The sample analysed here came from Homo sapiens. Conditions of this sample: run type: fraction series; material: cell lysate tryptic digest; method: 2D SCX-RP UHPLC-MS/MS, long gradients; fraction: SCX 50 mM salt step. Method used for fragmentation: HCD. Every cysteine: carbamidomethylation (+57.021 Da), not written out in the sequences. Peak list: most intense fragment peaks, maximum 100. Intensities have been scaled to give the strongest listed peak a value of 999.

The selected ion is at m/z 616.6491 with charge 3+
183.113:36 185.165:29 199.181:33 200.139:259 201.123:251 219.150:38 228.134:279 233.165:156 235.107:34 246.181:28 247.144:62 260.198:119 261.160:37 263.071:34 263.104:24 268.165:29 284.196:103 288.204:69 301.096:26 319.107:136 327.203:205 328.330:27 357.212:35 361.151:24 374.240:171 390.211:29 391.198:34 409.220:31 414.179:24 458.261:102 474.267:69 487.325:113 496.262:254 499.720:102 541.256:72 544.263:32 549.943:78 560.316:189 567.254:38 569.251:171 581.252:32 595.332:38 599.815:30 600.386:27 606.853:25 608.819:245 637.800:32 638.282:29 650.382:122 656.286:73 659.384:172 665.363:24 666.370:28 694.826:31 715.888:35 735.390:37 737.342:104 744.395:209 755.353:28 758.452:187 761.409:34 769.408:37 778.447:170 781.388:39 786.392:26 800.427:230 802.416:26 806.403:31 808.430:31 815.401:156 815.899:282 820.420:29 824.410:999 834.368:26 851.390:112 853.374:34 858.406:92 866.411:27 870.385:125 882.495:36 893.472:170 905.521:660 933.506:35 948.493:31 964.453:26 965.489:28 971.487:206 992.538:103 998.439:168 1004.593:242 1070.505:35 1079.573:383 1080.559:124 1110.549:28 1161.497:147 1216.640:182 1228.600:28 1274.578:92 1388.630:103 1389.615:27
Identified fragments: 183.113 -> b(2)-H2O, 201.123 -> b(2), 260.198 -> y(2), 301.096 -> internal CGT-H2O, 319.107 -> internal CGT, 357.212 -> y(3)-NH3, 361.151 -> b(3), 374.240 -> y(3), 391.198 -> internal YLN, 409.220 -> internal GTLH, 487.325 -> y(4), 549.943 -> y(14) 3+, 599.815 -> y(10)-H2O 2+, 608.819 -> y(10) 2+, 650.382 -> y(5), 665.363 -> y(11) 2+, 715.888 -> y(12) 2+, 735.390 -> y(13)-H2O 2+, 744.395 -> y(13) 2+, 778.447 -> y(6), 815.401 -> y(14)-H2O 2+, 815.899 -> y(14)-NH3 2+, 824.410 -> y(14) 2+, 893.472 -> y(7), 992.538 -> y(8), 1070.505 -> b(10), 1079.573 -> y(9), 1216.640 -> y(10)
ID: SICGTLHSVDQYLNIK (confident, 99%)
Mods: only the fixed ones
Formula: C80H130N22O26S
Precursor mass error: +0.4 ppm
Protein match: U6 snRNA-associated Sm-like protein LSm2 (LSM2, Q9Y333)
Organism: Homo sapiens
Observed mass: 1846.925 Da